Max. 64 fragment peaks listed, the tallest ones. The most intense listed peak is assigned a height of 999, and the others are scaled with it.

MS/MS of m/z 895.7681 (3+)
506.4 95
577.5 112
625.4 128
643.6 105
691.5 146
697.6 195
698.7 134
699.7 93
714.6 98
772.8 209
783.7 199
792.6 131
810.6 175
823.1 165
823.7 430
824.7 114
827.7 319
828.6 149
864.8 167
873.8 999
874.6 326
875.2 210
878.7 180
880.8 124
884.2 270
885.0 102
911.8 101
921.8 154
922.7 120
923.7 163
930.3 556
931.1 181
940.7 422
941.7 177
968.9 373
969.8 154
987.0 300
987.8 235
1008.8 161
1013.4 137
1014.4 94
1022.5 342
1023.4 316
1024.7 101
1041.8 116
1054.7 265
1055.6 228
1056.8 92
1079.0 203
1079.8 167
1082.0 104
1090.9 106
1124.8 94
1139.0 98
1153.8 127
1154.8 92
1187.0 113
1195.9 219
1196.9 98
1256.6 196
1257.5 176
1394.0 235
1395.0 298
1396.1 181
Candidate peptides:
* DAQNTLALLTTFNEVDM(ox)TNAM(ox)ALR (confidence 0.99)
Molecular formula: C112H185N31O41S2
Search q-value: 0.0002
Precursor neutral mass: 2684.282 Da
Order not fixed by the main ion series: D1-T5, F12-E14, D16-M17, M21-R24
Assignments: y4 506.4; y5 577.5; b6-H2O 625.4; b6 643.6; y6 691.5; b7-NH3 697.6; b7 714.6; y13²⁺ 772.8; y7 792.6; b8-NH3 810.6; y14²⁺ 823.1; b8 827.7; b8 13C 828.6; y15²⁺ 873.8; b9-NH3 923.7; y16²⁺ 930.3; b9 940.7; b9 13C 941.7; y17²⁺ 987.0; y18²⁺ 1022.5; b10-NH3 1024.7; b10 1041.8; y9 1054.7; y19²⁺ 1079.0; b20²⁺ 1090.9; b11-H2O 1124.8; y10 1153.8; y10 13C 1154.8

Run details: Source species: Selaginella moellendorffii. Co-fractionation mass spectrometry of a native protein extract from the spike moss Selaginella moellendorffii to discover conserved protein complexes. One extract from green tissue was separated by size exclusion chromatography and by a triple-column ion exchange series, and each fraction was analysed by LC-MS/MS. Conditions of this sample: run type: fraction series; material: green tissue; extract: native protein extract, size exclusion chromatography; fraction: SEC fraction 06. The digestion used trypsin. Acquired on Orbitrap Fusion Lumos. Fragments were measured at unit resolution, so match them within 0.5 m/z.